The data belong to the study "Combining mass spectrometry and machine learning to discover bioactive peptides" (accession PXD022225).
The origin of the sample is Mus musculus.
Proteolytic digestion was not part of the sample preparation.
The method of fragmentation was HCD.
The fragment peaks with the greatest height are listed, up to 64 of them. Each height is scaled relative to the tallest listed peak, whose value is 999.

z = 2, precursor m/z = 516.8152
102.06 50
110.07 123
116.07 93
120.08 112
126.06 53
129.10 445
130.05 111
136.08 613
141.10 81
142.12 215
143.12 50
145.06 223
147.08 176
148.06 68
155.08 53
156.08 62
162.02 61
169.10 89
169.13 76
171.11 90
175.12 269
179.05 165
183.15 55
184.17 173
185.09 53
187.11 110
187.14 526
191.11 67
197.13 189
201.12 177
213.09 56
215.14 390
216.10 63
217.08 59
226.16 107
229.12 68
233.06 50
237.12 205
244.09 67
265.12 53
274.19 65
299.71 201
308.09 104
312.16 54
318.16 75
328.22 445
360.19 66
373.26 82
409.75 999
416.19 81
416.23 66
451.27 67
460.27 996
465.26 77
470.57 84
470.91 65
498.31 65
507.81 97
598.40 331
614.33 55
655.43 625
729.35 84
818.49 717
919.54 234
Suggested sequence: ITYGPKVVR (prob. 0.99)
PTMs: none | Chemical formula: C48H81N13O12 | Precursor error: +3.0 ppm | Protein: Fatty acid-binding protein, liver (Fabp1, P12710) | Position in protein: 52-60 | Order taken from the database: P5-K6
Assigned peaks:
102.06 50 ?
110.07 123 ?
116.07 93 ?
120.08 112 ?
126.06 53 ?
129.10 445 ?
130.05 111 ?
136.08 613 imm. Y
141.10 81 ?
142.12 215 ?
143.12 50 ?
145.06 223 ?
147.08 176 ?
148.06 68 ?
155.08 53 internal-GP
156.08 62 ?
162.02 61 ?
169.10 89 ?
169.13 76 ?
171.11 90 ?
175.12 269 y1
179.05 165 ?
183.15 55 ?
184.17 173 ?
185.09 53 ?
187.11 110 ?
187.14 526 a2
191.11 67 ?
197.13 189 b2-18
201.12 177 ?
213.09 56 ?
215.14 390 b2
216.10 63 ?
217.08 59 ?
226.16 107 internal-PK
229.12 68 ?
233.06 50 ?
237.12 205 internal-TY-28
244.09 67 ?
265.12 53 internal-TY
274.19 65 y2
299.71 201 y5^2
308.09 104 ?
312.16 54 ?
318.16 75 ?
328.22 445 y6^2
360.19 66 b3-18
373.26 82 y3
409.75 999 y7^2
416.19 81 ?
416.23 66 ?
451.27 67 y8-18^2
460.27 996 y8^2
465.26 77 ?
470.57 84 ?
470.91 65 ?
498.31 65 ?
507.81 97 prec-18^2
598.40 331 y5
614.33 55 ?
655.43 625 y6
729.35 84 ?
818.49 717 y7
919.54 234 y8